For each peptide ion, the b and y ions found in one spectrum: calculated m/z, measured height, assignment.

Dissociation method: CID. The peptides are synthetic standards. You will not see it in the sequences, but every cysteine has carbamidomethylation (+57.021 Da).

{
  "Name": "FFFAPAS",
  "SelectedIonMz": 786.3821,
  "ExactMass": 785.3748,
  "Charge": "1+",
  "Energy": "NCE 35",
  "x": [274.140, 295.144, 345.177, 442.213, 492.245, 513.250, 610.302, 639.314, 681.340],
  "I": [66, 19, 24, 60, 27, 100, 15, 3, 61],
  "ann": ["y3", "b2", "y4", "b3", "y5", "b4", "b5", "y6", "b6"]
}

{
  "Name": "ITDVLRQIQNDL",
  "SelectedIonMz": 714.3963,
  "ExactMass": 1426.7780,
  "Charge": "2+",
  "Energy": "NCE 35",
  "x": [247.129, 330.166, 361.172, 429.234, 470.285, 489.230, 534.314, 542.318, 549.817, 591.336, 602.314, 607.330, 648.849, 657.854, 698.420, 730.373, 826.478, 886.474, 939.562, 999.558, 1067.621, 1098.627, 1181.664, 1213.654, 1296.691],
  "I": [2, 3, 10, 5, 4, 24, 16, 8, 2, 24, 6, 4, 100, 7, 17, 3, 12, 16, 71, 10, 44, 3, 5, 4, 1],
  "ann": ["y2", "b3", "y3", "b4", "b8 2+", "y4", "b9 2+", "b5", "y9 2+", "b10 2+", "y5", "y10 2+", "b11 2+", "y11 2+", "b6", "y6", "b7", "y7", "b8", "y8", "b9", "y9", "b10", "y10", "b11"]
}

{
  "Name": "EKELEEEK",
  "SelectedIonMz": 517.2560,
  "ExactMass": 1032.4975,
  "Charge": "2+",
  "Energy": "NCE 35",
  "x": [147.113, 258.145, 276.155, 315.161, 379.682, 387.187, 388.687, 405.198, 444.203, 452.735, 500.271, 534.241, 629.314, 647.325, 758.357, 776.367, 887.399, 904.462],
  "I": [2, 34, 38, 3, 4, 26, 7, 34, 11, 47, 20, 29, 18, 57, 35, 100, 11, 2],
  "ann": ["y1", "b2", "y2", "b5 2+", "b6 2+", "b3", "y6 2+", "y3", "b7 2+", "y7 2+", "b4", "y4", "b5", "y5", "b6", "y6", "b7", "y7"]
}

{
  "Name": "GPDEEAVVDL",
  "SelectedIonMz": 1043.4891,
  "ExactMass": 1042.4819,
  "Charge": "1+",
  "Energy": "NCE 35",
  "x": [399.151, 516.303, 528.194, 599.231, 645.345, 698.299, 797.368, 912.395],
  "I": [5, 1, 8, 9, 1, 57, 100, 49],
  "ann": ["b4", "y5", "b5", "b6", "y6", "b7", "b8", "b9"]
}

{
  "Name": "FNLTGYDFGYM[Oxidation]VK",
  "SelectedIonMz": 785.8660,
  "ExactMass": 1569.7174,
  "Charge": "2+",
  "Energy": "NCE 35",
  "x": [246.181, 262.119, 375.203, 393.217, 476.250, 533.272, 556.280, 598.768, 613.301, 655.310, 696.335, 760.370, 811.362, 875.397, 958.430, 1015.452, 1038.460, 1095.482, 1178.515, 1196.529, 1309.613, 1325.551, 1424.619],
  "I": [2, 24, 15, 11, 18, 8, 10, 3, 36, 27, 11, 31, 14, 53, 10, 5, 33, 100, 9, 84, 27, 5, 9],
  "ann": ["y2", "b2", "b3", "y3", "b4", "b5", "y4", "y10 2+", "y5", "y11 2+", "b6", "y6", "b7", "y7", "b8", "b9", "y8", "y9", "b10", "y10", "y11", "b11", "b12"]
}

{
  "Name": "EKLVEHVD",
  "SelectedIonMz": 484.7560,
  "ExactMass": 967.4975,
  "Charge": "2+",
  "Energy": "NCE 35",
  "x": [233.113, 258.145, 299.645, 356.187, 368.703, 370.172, 371.229, 418.237, 420.235, 470.297, 499.215, 598.283, 599.340, 711.367, 736.399, 835.467],
  "I": [16, 7, 1, 3, 7, 20, 22, 100, 32, 18, 41, 42, 15, 67, 19, 2],
  "ann": ["y2", "b2", "y5 2+", "y6 2+", "b6 2+", "y3", "b3", "b7 2+", "y7 2+", "b4", "y4", "y5", "b5", "y6", "b6", "b7"]
}

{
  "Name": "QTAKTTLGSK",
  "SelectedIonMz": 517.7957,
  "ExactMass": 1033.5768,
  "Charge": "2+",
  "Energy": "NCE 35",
  "x": [147.113, 230.114, 234.145, 291.166, 301.151, 303.676, 367.724, 372.716, 401.227, 403.243, 404.250, 429.246, 444.743, 453.766, 505.298, 530.293, 606.346, 734.441, 744.425, 801.446, 805.478, 888.479, 906.525],
  "I": [8, 21, 8, 33, 21, 8, 8, 8, 17, 79, 71, 50, 54, 50, 62, 4, 96, 33, 12, 8, 100, 33, 21],
  "ann": ["y1", "b2", "y2", "y3", "b3", "y6 2+", "y7 2+", "b7 2+", "b8 2+", "y8 2+", "y4", "b4", "b9 2+", "y9 2+", "y5", "b5", "y6", "y7", "b7", "b8", "y8", "b9", "y9"]
}